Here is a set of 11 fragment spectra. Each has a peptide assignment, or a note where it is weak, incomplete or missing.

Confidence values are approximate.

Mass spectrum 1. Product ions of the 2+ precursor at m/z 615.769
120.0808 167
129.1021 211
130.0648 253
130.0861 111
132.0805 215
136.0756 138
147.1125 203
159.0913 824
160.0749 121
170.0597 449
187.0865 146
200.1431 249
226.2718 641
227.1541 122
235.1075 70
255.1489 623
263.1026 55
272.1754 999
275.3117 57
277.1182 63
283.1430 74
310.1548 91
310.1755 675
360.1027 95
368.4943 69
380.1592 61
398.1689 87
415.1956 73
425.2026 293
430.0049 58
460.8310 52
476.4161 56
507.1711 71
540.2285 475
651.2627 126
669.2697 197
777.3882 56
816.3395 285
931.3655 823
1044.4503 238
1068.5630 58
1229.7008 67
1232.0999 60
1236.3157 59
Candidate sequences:
1. WIDFEN(deam)DYK - very strong
Modifications: deamidation on N6
Calculated mass: 1229.5241 Da
Intensity explained: 62%
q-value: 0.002
Protein's organism: Chlamydomonas reinhardtii
Peak labels:
- 120.0808: imm(F)
- 129.1021: y1-H2O
- 130.0861: y1-NH3
- 136.0756: imm(Y)
- 147.1125: y1
- 159.0913: imm(W)
- 235.1075: internal-DF-CO
- 263.1026: internal-DF
- 272.1754: a2
- 277.1182: internal-FE
- 310.1755: y2
- 360.1027: internal-EN(deam)D
- 415.1956: b3
- 425.2026: y3
- 507.1711: internal-DFEN(deam)
- 540.2285: y4
- 651.2627: y5-H2O
- 669.2697: y5
- 816.3395: y6
- 931.3655: y7
- 1044.4503: y8

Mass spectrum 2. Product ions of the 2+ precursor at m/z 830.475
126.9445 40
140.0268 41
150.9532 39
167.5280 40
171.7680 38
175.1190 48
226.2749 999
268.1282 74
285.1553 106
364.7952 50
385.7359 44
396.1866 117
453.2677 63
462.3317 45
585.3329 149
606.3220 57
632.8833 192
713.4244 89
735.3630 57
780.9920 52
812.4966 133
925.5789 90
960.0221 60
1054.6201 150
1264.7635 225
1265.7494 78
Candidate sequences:
1. LNGQ(-nh3)PLELVKPEALR - weak
2. LN(-nh3)GQPLELVKPEALR - very weak
The doubt is over which residue is modified.
Peak labels (top candidate):
- 175.1190: y1
- 268.1282: b3-NH3
- 285.1553: b3
- 396.1866: b4
- 453.2677: internal-PLEL
- 585.3329: y5
- 606.3220: b6
- 632.8833: y11 2+
- 713.4244: y6
- 735.3630: b7
- 812.4966: y7
- 925.5789: y8
- 1054.6201: y9
- 1264.7635: y11

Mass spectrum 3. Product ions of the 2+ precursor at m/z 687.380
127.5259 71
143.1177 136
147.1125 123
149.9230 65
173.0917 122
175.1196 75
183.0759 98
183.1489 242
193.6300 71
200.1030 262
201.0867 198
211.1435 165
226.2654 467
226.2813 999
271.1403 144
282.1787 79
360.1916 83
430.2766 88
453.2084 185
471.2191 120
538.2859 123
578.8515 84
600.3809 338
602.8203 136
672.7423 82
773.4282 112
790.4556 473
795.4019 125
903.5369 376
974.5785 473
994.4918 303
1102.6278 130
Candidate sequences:
1. EAAQALW(kyn)GLAALR - strong
Modifications: oxidation to kynurenine on W7
Calculated mass: 1372.7463 Da
Intensity explained: 49%
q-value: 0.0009
Protein's organism: Chlamydomonas reinhardtii
Peak labels:
- 173.0917: a2
- 175.1196: y1
- 183.0759: b2-H2O
- 200.1030: internal-AQ
- 201.0867: b2
- 271.1403: internal-AAQ
- 430.2766: y4
- 453.2084: b5-H2O
- 471.2191: b5
- 600.3809: y6
- 773.4282: y7-NH3
- 790.4556: y7
- 903.5369: y8
- 974.5785: y9
- 1102.6278: y10

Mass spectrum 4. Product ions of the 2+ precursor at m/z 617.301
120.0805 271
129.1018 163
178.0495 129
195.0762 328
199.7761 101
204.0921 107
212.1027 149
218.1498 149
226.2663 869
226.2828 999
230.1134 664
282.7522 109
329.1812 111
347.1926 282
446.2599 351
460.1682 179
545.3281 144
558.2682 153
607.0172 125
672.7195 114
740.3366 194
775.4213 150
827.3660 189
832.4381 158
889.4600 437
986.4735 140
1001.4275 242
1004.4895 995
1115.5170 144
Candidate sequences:
1. TQDGGTEVVQ(deam)AK - very strong
Modifications: deamidation on Q10
Calculated mass: 1232.5885 Da
Intensity explained: 51%
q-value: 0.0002
Peak labels:
- 129.1018: y1-H2O
- 212.1027: b2-H2O
- 218.1498: y2
- 230.1134: b2
- 329.1812: y3-H2O
- 347.1926: y3
- 446.2599: y4
- 545.3281: y5
- 558.2682: y11-NH3 2+
- 775.4213: y7
- 832.4381: y8
- 889.4600: y9
- 986.4735: y10-H2O
- 1004.4895: y10
- 1115.5170: y11-NH3

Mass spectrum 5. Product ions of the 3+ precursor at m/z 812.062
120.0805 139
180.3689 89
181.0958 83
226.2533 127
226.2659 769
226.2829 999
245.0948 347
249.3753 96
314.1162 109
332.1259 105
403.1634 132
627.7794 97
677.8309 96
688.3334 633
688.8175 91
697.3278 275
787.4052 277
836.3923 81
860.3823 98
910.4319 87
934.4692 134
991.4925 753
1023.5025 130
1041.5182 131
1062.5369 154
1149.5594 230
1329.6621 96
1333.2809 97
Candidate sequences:
1. GLGLQDN(deam)GTALPM(ox)SAGFVGQEQAR - strong
Modifications: deamidation on N7 and oxidation on M13
Calculated mass: 2433.1594 Da
Intensity explained: 58%
Protein's organism: Chlamydomonas reinhardtii
Peak labels:
- 120.0805: imm(F)
- 245.0948: internal-PM(ox)
- 314.1162: internal-PM(ox)S-H2O
- 332.1259: internal-PM(ox)S
- 403.1634: internal-PM(ox)SA
- 688.3334: y6
- 688.8175: y13-NH3 2+
- 697.3278: y13 2+
- 787.4052: y7
- 910.4319: b10-H2O
- 934.4692: y8
- 991.4925: y9
- 1023.5025: b11-H2O
- 1041.5182: b11
- 1062.5369: y10
- 1149.5594: y11

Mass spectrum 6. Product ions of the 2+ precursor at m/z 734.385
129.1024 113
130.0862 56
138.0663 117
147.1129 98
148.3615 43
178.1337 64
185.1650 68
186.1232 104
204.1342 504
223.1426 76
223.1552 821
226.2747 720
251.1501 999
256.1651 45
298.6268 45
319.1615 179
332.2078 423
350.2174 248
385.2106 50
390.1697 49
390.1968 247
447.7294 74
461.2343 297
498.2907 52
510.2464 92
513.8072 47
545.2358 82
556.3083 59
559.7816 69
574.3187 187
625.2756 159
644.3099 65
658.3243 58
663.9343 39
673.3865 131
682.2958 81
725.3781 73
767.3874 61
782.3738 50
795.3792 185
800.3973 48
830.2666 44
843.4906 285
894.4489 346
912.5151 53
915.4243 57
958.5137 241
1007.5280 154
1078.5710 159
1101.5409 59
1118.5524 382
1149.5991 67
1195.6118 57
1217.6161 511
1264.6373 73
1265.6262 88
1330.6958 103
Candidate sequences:
1. HLVC(cam)N(deam)GLVLAADGK - very strong
Modifications: carbamidomethylation on C4 and deamidation on N5
Calculated mass: 1466.7551 Da
Intensity explained: 79%
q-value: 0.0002
Protein's organism: Chlamydomonas reinhardtii
Peak labels:
- 129.1024: y1-H2O
- 130.0862: y1-NH3
- 147.1129: y1
- 186.1232: y2-H2O
- 204.1342: y2
- 223.1552: a2
- 251.1501: b2
- 256.1651: internal-LAA
- 319.1615: y3
- 332.2078: b3-H2O
- 350.2174: b3
- 385.2106: internal-N(deam)GLV
- 390.1968: y4
- 447.7294: b8 2+
- 461.2343: y5
- 510.2464: b4
- 556.3083: y6-H2O
- 559.7816: y11 2+
- 574.3187: y6
- 625.2756: b5
- 673.3865: y7
- 682.2958: b6
- 725.3781: precursor-H2O 2+
- 767.3874: a7
- 795.3792: b7
- 843.4906: y9
- 894.4489: b8
- 958.5137: y10
- 1007.5280: b9
- 1078.5710: b10
- 1118.5524: y11
- 1149.5991: b11
- 1217.6161: y12
- 1264.6373: b12
- 1330.6958: y13

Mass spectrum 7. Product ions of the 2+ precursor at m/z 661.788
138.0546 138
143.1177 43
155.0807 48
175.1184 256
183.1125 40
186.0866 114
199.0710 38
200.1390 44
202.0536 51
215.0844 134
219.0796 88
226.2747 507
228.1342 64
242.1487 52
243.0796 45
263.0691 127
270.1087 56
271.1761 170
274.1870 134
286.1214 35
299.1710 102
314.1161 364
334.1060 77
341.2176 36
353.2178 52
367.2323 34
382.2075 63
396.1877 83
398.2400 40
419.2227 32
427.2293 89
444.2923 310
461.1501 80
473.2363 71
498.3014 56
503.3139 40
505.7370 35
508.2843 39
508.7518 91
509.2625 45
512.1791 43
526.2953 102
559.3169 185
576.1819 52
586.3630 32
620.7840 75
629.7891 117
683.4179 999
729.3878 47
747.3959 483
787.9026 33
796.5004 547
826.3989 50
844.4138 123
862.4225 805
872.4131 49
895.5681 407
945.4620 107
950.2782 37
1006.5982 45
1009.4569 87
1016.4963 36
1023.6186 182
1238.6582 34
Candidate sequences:
1. C(pyrocam)VAM(ox)DSTDGLVR - moderate
Peak labels:
- 175.1184: y1
- 215.0844: a2
- 243.0796: b2
- 274.1870: y2
- 286.1214: a3
- 314.1161: b3
- 334.1060: internal-AM(ox)D
- 444.2923: y4
- 461.1501: b4
- 512.1791: b5-CH4SO
- 559.3169: y5
- 576.1819: b5
- 629.7891: precursor-CH4SO 2+
- 729.3878: y7-H2O
- 747.3959: y7
- 844.4138: y8-H2O
- 862.4225: y8
- 945.4620: y9-CH4SO
- 1009.4569: y9
- 1016.4963: y10-CH4SO

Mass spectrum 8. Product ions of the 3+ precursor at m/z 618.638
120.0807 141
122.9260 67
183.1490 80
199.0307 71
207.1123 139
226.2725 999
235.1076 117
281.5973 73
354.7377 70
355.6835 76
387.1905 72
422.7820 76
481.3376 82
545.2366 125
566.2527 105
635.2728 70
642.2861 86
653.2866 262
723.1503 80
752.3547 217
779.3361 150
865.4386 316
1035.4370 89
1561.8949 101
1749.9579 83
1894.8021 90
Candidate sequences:
1. FSPMTTNPIIVSGGW(kyn)DK - very weak
Peak labels:
- 120.0807: imm(F)
- 207.1123: a2
- 235.1076: b2
- 545.2366: internal-PMTTN
- 566.2527: y5
- 635.2728: y6-H2O
- 642.2861: internal-PMTTNP
- 653.2866: y6
- 752.3547: y7
- 779.3361: b7
- 865.4386: y8

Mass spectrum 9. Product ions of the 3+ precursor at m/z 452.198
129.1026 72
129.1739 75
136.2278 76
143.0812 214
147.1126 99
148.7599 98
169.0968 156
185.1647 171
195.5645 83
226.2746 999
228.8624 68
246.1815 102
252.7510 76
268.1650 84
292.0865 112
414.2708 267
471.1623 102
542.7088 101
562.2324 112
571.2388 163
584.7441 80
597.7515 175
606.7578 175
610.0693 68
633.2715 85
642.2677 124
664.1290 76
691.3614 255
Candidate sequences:
1. AAASDEAATDPAVK and a calcium ion in place of two protons (+37.947 Da), position not fixed by the fragments - weak
Peak labels:
- 129.1026: y1-H2O
- 143.0812: b2
- 147.1126: y1
- 246.1815: y2
- 268.1650: internal-PAV
- 414.2708: y4
- 562.2324: y11-H2O 2+
- 571.2388: y11 2+
- 597.7515: y12-H2O 2+
- 606.7578: y12 2+
- 633.2715: y13-H2O 2+
- 642.2677: y13 2+

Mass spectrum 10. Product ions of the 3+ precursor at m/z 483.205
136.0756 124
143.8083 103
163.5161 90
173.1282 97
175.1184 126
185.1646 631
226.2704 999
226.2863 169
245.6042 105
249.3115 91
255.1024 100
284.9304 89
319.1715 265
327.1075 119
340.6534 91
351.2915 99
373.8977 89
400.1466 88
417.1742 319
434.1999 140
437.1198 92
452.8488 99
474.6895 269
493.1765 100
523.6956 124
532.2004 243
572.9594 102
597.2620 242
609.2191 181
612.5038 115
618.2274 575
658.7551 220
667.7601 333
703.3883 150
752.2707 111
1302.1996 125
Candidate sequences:
1. LVGDDDVVYDSGR + a calcium ion in place of two protons (+37.947 Da) (site open) - strong
Protein's organism: Chlamydomonas reinhardtii
Peak labels:
- 136.0756: imm(Y)
- 175.1184: y1
- 185.1646: a2
- 319.1715: y3
- 417.1742: y4-NH3
- 434.1999: y4
- 474.6895: y8 2+
- 532.2004: y9 2+
- 597.2620: y5
- 609.2191: y11-H2O 2+
- 618.2274: y11 2+
- 658.7551: y12-H2O 2+
- 667.7601: y12 2+
- 752.2707: b7

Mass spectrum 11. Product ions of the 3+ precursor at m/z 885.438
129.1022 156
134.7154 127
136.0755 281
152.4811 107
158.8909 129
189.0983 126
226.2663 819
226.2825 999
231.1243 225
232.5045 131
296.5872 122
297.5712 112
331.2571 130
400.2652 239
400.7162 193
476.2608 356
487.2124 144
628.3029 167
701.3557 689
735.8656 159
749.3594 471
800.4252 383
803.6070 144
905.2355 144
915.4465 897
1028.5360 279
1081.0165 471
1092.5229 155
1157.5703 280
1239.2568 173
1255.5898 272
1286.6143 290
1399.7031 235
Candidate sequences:
1. IDKHPN(deam)ADSLYLEEIDVGEDKPR - moderate
Peak labels:
- 136.0755: imm(Y)
- 400.2652: y3
- 400.7162: y7 2+
- 476.2608: b4-H2O
- 628.3029: b11 2+
- 701.3557: y6
- 749.3594: b13 2+
- 800.4252: y7
- 915.4465: y8
- 1028.5360: y9
- 1081.0165: y19 2+
- 1092.5229: b10
- 1157.5703: y10
- 1255.5898: b11
- 1286.6143: y11
- 1399.7031: y12

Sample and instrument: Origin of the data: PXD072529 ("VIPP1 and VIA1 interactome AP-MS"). The study covers Synechocystis sp. PCC 6803 and Chlamydomonas reinhardtii. Digitonin lysis, anti-VIPP1 (Protein A Dynabeads) or anti-FLAG M2 immunoprecipitation, SDS-PAGE, in-gel reduction, alkylation and trypsin digestion; nano-LC C18 with Orbitrap Exploris 480 FAIMS DDA or Orbitrap Astral DIA. Conditions of this sample: extract: co-immunoprecipitation eluate, in-gel trypsin digest. Protease for the digest: trypsin. Which fragmentation method? HCD.